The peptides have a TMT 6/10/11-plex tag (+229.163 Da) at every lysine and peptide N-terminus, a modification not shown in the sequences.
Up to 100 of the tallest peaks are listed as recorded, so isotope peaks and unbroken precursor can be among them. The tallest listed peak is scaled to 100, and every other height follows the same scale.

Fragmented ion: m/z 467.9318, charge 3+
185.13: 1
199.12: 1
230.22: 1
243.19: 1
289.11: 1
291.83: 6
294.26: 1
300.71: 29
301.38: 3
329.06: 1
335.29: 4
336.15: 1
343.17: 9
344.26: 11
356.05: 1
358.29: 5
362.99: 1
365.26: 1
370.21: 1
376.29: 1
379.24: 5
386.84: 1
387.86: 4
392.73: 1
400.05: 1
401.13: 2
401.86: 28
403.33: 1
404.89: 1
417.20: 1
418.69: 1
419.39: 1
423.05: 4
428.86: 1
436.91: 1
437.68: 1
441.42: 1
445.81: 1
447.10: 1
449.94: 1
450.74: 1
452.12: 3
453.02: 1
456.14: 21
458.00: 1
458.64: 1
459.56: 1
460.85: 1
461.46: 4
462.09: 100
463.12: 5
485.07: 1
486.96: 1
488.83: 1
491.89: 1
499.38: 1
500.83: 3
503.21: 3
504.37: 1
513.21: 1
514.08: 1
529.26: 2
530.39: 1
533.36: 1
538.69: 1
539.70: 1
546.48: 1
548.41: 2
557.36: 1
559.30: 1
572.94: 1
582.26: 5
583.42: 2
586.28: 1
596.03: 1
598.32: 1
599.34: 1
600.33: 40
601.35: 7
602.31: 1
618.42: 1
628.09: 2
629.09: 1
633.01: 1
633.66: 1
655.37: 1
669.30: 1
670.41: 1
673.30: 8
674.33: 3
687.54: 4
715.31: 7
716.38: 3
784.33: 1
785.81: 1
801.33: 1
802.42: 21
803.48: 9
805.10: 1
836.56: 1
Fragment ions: y5²⁺ (300.71), y6-H2O²⁺ (335.29), b1 (343.17), y6²⁺ (344.26), b4²⁺ (401.86), prec-H2O³⁺ (462.09), b6²⁺ (500.83), y4 (503.21), y4 M+1 (504.37), y5-H2O (582.26), y5-H2O M+1 (583.42), y5 (600.33), y5 M+1 (601.35), b3 (715.31), b3 M+1 (716.38), b4 (802.42), b4 M+1 (803.48)
Candidates, best first: {"LWWSPTINR": "99%"}
Molecular formula: C64[13C]4H101N16[15N]O15
Calculated mass: 1400.7768 Da
Explained intensity: 72%
Cleavages seen: 5 of 8
From protein: Pre-mRNA-processing-splicing factor 8 (PRPF8, Q6P2Q9)
Position in protein: 1536-1544
Species: Homo sapiens
Order taken from the database: I7-R9

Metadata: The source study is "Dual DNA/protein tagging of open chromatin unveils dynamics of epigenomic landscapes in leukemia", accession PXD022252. The sample originates from Homo sapiens. Recorded for this sample: material: nuclear lysate; extract: streptavidin enrichment of biotin-tagged chromatin proteins. The enzyme used for digestion was trypsin. Peptides were fragmented with CID and the spectra were recorded on LTQ Orbitrap. Expect fragment mass errors of up to 0.5 m/z.